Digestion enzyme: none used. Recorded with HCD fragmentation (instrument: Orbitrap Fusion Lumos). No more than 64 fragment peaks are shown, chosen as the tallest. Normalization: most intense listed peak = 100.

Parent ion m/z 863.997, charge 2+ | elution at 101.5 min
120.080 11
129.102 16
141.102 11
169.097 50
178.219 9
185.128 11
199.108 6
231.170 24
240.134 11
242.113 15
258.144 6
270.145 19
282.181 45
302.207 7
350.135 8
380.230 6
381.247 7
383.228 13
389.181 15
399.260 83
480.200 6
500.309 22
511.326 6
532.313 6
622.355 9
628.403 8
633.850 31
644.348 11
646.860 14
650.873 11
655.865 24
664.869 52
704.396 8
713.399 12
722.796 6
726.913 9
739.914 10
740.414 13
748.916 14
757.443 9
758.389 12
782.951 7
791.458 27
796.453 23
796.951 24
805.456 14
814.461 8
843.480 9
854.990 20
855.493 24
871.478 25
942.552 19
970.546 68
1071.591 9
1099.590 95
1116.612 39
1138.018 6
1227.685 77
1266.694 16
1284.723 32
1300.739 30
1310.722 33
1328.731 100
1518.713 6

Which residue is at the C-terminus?
Valine, symbol V.

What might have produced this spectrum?
[Acetyl]-AQFVRNLVEKTPALV [confident]

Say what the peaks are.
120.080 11 F immonium
129.102 16 none
141.102 11 internal PA-CO
169.097 50 internal PA
178.219 9 none
185.128 11 internal AL
199.108 6 internal TP
231.170 24 y2
240.134 11 internal EK-H2O
242.113 15 b2
258.144 6 internal EK
270.145 19 internal TPA
282.181 45 internal PAL
302.207 7 y3
350.135 8 none
380.230 6 none
381.247 7 y4-H2O
383.228 13 internal TPAL
389.181 15 b3
399.260 83 y4
480.200 6 none
500.309 22 y5
511.326 6 none
532.313 6 none
622.355 9 none
628.403 8 y6
633.850 31 none
644.348 11 b5
646.860 14 none
650.873 11 none
655.865 24 b11-H2O²⁺
664.869 52 b11²⁺
704.396 8 b12-H2O²⁺
713.399 12 b12²⁺
722.796 6 none
726.913 9 none
739.914 10 b13-H2O²⁺
740.414 13 y7-NH3
748.916 14 b13²⁺
757.443 9 y7
758.389 12 b6
782.951 7 none
791.458 27 none
796.453 23 b14-H2O²⁺
796.951 24 b14-H2O²⁺ M+1
805.456 14 b14²⁺
814.461 8 none
843.480 9 a7
854.990 20 parent-H2O²⁺
855.493 24 parent-H2O²⁺ M+1
871.478 25 b7
942.552 19 a8
970.546 68 b8
1071.591 9 a9
1099.590 95 b9
1116.612 39 none
1138.018 6 none
1227.685 77 b10
1266.694 16 none
1284.723 32 none
1300.739 30 a11
1310.722 33 b11-H2O
1328.731 100 b11
1518.713 6 none

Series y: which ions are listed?
y2, y3, y4, y5, y6 and y7.